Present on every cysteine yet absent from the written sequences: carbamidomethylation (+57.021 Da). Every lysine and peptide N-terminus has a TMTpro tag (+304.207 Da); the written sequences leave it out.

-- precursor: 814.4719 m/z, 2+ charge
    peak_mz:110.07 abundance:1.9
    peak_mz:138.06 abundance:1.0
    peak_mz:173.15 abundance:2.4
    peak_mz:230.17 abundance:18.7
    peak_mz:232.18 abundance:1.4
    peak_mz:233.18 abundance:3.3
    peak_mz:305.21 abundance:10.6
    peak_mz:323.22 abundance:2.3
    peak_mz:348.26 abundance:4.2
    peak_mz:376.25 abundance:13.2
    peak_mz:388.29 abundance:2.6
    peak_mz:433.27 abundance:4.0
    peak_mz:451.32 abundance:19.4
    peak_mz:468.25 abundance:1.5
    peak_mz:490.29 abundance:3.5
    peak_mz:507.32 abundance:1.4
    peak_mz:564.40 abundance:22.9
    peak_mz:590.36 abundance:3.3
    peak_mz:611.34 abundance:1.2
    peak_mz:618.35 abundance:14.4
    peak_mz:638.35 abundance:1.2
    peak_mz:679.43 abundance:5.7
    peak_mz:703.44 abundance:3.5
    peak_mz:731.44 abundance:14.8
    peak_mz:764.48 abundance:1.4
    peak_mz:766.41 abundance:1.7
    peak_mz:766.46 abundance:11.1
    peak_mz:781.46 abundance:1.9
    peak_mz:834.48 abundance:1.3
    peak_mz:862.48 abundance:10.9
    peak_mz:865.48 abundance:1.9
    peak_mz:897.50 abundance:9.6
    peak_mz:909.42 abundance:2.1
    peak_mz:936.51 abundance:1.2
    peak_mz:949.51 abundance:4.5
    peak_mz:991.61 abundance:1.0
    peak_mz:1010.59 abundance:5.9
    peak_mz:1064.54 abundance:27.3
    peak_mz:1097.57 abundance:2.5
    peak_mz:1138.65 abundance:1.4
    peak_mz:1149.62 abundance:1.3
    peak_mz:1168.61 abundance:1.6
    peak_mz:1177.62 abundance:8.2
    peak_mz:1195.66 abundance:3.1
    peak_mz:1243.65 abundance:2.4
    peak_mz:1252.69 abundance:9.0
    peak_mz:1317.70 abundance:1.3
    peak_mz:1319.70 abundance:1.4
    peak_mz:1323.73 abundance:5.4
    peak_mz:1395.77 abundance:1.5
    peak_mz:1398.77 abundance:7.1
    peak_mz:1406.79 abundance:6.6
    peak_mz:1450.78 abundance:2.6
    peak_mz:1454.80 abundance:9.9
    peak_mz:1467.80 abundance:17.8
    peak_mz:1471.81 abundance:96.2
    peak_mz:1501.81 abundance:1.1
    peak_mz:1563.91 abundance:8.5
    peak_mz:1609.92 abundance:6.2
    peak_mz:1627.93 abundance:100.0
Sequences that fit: {"AGGQLMSDLK": 0.99}
Calculated mass: 1626.9260 Da; Mass error: +2.0 ppm; Share of listed intensity explained: 58%; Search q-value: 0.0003; Protein match: Nebulin-related-anchoring protein-like (LOC103055167, A0A9F2RCD1); Location: 218-227; Measured neutral mass: 1626.929 Da; Order not fixed by the main ion series: none
Ion assignments:
451.32	y1
564.40	y2
679.43	y3
766.46	y4
897.50	y5
1010.59	y6
1138.65	y7
1252.69	y9
376.25	b1
433.27	b2
490.29	b3
618.35	b4
731.44	b5
862.48	b6
949.51	b7
1064.54	b8
1177.62	b9
348.26	a1
590.36	a4
703.44	a5
834.48	a6
1149.62	a9
1627.93	p
305.21	intact tag

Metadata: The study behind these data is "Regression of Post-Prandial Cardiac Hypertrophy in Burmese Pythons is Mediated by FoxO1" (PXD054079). Derived from Python bivittatus. Conditions of this sample: material: heart ventricle tissue; mixed: pooled feeding timepoints (TMT multiplex). The digesting enzyme was trypsin. Instrument used: Q Exactive HF-X. Fragments with a clear isotope pattern were recalculated as singly charged ions.